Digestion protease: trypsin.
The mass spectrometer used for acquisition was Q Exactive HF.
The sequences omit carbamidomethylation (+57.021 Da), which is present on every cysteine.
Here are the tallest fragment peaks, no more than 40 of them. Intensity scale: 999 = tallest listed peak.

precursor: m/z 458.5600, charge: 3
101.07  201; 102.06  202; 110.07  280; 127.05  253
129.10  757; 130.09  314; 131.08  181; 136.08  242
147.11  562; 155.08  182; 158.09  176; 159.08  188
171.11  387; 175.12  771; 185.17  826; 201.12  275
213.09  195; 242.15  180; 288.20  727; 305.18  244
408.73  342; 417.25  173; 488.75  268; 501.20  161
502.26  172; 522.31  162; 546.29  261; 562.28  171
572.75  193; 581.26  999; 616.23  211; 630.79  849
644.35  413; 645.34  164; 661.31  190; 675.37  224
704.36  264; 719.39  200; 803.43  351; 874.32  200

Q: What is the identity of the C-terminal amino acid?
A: R, arginine.

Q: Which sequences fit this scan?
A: LVNRDDEDELR 98%

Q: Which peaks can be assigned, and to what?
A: 102.06 immonium E; 158.09 y1-NH3; 175.12 y1; 185.17 a2; 288.20 y2; 417.25 y3; 501.20 internal NRDD; 572.75 y9-NH3++; 581.26 y9++; 630.79 y10++; 661.31 y5

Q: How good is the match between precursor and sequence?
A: Expected m/z 458.5600; deviation -0.1 ppm.

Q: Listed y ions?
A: y1, y2, y3, y5, y9 and y10.

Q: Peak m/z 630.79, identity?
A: The peak at m/z 630.79 comes from y10++, that is, the last 10 residues (VNRDDEDELR), charge 2+.

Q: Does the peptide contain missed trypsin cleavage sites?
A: Uncut after R4; total 1.